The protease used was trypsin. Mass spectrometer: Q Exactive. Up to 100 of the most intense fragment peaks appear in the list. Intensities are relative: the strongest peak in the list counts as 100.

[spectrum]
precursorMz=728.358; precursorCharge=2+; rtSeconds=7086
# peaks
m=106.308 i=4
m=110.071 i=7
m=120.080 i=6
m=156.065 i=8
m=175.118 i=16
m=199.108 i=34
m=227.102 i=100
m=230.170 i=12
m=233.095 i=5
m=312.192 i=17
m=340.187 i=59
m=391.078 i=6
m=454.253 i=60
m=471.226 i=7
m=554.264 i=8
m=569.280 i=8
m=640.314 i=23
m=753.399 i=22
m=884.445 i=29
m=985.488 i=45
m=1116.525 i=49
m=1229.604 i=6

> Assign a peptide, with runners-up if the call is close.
{"[Acetyl]-P[Oxidation]AIMTMLADHAAR": "very high"}

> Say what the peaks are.
m/z 110.071: Imm-H
m/z 156.065: b1
m/z 175.118: y1
m/z 199.108: a2
m/z 227.102: b2
m/z 233.095: internal-MT
m/z 312.192: a3
m/z 340.187: b3
m/z 454.253: y4
m/z 471.226: b4
m/z 554.264: b5-H2O
m/z 569.280: y5
m/z 640.314: y6
m/z 753.399: y7
m/z 884.445: y8
m/z 985.488: y9
m/z 1116.525: y10
m/z 1229.604: y11